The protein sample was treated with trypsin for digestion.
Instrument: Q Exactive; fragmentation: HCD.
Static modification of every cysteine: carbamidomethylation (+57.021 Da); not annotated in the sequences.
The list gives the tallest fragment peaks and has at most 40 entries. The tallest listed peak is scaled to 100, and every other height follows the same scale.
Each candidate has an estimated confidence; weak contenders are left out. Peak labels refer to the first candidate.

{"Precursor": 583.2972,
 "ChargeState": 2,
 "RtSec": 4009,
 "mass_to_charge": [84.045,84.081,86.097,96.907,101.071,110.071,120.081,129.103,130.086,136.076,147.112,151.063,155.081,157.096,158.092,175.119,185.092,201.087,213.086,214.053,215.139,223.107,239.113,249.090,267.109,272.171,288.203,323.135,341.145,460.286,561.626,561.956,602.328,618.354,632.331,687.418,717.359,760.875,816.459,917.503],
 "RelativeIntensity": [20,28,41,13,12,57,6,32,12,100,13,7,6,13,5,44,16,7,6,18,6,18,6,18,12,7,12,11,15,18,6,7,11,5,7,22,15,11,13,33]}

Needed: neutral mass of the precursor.
Taking the proton mass 1.00728 off the m/z and then multiplying by 2 gives 1164.580 Da.

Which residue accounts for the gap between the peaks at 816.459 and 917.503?
Gap: 101.044 | Match: threonine (T) | Residue mass: 101.048

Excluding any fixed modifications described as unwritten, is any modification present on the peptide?
Yes, it bears oxidation on M2.

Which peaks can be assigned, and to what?
y1	175.12
y2	288.20
y4	460.29
y6	687.42
y7	816.46
y8	917.50
b2	249.09
y1-NH3	158.09
b2-CH4SO	185.09
Imm-E-H2O	84.05
Imm-L/I	86.10
Imm-Q	101.07

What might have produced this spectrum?
TM[+15.9949]TEQVTALR
Confidence: confident, 99%

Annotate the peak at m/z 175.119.
m/z 175.119: y1, the last residue (R), charge 1+.

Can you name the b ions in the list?
b2.

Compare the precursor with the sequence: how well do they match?
The calculated m/z comes out at 583.2977, for an error of -0.9 ppm.

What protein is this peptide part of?
Uncharacterized AAA domain-containing protein ycf46 (Osc7112_4450, K9VMQ0, Phormidium nigroviride), residues 475 to 484.